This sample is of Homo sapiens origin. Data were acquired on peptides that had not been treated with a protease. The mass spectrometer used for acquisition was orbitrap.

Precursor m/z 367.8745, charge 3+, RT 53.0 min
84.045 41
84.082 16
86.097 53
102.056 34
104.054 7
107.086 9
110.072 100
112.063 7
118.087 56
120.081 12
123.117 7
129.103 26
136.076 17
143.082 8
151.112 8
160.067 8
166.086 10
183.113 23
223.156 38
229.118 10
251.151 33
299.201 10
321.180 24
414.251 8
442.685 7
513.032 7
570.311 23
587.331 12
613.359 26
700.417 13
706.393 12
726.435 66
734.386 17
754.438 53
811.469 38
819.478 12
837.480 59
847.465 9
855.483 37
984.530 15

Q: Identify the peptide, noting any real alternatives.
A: HLYRALTEV
Assignment confidence: confident, 99%

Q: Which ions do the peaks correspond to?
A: 84.045 is immonium E-H2O, 86.097 is immonium L/I, 102.056 is immonium E, 110.072 is immonium H, 118.087 is y1, 136.076 is immonium Y, 223.156 is a2, 229.118 is y2-H2O, 251.151 is b2, 321.180 is b5++, 570.311 is b4, 754.438 is b6, 837.480 is b7-H2O, 855.483 is b7, 984.530 is b8

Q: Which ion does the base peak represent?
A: m/z 110.072 = immonium H; the immonium ion of histidine.